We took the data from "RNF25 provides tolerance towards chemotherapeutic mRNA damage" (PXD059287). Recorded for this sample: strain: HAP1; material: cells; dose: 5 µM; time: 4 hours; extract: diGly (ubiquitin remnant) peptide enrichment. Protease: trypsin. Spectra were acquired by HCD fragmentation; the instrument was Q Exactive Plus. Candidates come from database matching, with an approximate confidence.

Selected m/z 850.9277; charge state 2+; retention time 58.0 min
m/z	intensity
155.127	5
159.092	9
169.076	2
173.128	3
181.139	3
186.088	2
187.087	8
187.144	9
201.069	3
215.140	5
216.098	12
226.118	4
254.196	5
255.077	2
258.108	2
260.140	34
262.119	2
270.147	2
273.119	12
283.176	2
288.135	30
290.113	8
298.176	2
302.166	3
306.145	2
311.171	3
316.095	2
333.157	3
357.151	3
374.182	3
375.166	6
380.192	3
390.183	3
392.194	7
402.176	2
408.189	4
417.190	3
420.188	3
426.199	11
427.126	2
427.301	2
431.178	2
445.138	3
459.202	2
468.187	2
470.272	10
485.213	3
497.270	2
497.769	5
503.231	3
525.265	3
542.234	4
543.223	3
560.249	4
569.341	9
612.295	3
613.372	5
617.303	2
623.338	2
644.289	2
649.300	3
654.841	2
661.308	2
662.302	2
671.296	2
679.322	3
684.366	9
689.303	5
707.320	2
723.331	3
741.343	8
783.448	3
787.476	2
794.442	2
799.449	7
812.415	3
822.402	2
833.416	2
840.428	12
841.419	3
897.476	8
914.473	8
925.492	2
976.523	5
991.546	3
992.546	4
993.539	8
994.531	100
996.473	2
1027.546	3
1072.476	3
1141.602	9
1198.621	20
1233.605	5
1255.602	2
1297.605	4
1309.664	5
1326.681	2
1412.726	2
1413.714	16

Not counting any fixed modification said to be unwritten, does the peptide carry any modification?
Yes, it is modified: a heavy SILAC label on K16.

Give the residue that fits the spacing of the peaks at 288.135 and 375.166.
Gap of 87.031 observed, consistent with residue mass 87.032 for serine (S).

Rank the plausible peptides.
TWSQGFPGGVDVSEVK[+8.0142]
Est. probability: 99%

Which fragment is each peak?
y1 at 155.127; y2 at 254.196; y4 at 470.272; y5 at 569.341; y6 at 684.366; y9 at 897.476; y10 at 994.531; y10^2+ at 497.769; y11 at 1141.602; y12 at 1198.621; y13 at 1326.681; y14 at 1413.714; b2 at 288.135; b3 at 375.166; b4 at 503.231; b5 at 560.249; b6 at 707.320; y10-H2O at 976.523; y13-NH3 at 1309.664; y13-H2O^2+ at 654.841; b4-H2O at 485.213; b5-H2O at 542.234; b5-NH3 at 543.223; b6-H2O at 689.303; a2 at 260.140; a6 at 679.322; int(QG) at 186.088; int(SQ) at 216.098; int(SQG) at 273.119; int(PGGV) at 311.171; int(QGF) at 333.157; int(WSQ) at 402.176; int(SQGF) at 420.188; int(PGGVD) at 426.199; int(DVSE) at 431.178; int(WSQG) at 459.202; int(PGGVDV) at 525.265; immonium W at 159.092

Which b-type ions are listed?
b2, b3, b4, b5 and b6.

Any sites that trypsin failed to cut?
Missed cleavages: none.